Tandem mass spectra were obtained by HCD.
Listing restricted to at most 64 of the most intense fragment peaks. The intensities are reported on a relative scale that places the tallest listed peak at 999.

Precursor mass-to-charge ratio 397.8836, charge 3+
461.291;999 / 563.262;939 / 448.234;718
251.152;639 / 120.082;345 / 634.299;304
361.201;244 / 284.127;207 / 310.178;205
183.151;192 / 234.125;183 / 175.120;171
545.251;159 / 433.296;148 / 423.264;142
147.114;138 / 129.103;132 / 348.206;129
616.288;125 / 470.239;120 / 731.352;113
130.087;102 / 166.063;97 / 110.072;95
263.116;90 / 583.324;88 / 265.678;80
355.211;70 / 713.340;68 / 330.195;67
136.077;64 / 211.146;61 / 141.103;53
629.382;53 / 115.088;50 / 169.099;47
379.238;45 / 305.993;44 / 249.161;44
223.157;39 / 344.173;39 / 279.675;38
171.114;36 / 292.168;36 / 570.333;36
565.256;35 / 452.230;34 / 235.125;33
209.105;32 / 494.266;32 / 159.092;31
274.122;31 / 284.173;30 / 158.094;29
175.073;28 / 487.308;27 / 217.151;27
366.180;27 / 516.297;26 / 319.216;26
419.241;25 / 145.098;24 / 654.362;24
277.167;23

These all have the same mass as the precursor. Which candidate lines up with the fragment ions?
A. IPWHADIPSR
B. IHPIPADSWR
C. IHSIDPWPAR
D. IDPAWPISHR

Option B: IHPIPADSWR.

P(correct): 0.99
Peak identities: {"b4": 461.291, "y4": 563.262, "y3": 448.234, "b2": 251.152, "y5": 634.299, "y2": 361.201, "int(PAD)": 284.127, "int(PI-CO)": 183.151, "y1": 175.120, "y4-H2O": 545.251, "a4": 433.296, "b3": 348.206, "y5-H2O": 616.288, "y6": 731.352, "H immonium": 110.072, "y6-H2O": 713.340, "b3-H2O": 330.195, "int(PI)": 211.146, "int(PA-CO)": 141.103, "b6": 629.382, "int(PA)": 169.099, "int(PIPA)": 379.238, "a2": 223.157, "y2-NH3": 344.173, "b5^2+": 279.675, "int(PIPAD)": 494.266, "W immonium": 159.092, "int(SW)": 274.122, "y1-NH3": 158.094, "y6^2+": 366.180}